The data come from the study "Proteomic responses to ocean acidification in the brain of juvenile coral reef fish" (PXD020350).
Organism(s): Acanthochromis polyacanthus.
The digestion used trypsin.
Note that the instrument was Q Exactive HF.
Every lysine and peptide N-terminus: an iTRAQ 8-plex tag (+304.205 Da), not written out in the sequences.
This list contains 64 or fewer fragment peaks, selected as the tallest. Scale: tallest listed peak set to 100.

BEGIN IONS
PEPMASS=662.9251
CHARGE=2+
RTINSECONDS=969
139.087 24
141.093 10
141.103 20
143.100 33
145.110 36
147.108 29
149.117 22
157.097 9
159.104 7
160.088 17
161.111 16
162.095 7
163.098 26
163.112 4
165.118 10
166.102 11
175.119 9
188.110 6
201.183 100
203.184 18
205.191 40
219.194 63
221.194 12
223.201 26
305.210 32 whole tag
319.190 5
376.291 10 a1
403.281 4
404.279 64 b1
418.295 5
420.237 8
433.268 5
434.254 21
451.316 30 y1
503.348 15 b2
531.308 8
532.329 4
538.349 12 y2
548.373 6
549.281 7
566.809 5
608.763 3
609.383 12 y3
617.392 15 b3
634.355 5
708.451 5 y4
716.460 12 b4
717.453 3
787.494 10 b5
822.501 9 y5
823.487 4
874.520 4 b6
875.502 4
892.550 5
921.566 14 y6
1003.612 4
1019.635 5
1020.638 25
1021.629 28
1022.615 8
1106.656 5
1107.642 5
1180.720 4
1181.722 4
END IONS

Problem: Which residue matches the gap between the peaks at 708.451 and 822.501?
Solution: The match is asparagine (N): gap 114.050, residue mass 114.043.

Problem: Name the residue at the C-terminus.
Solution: The residue is lysine (K).

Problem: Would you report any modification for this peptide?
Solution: None to report.

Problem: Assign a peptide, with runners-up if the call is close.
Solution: VVNVASK
Reliability: 0.99

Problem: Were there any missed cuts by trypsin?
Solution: None were missed.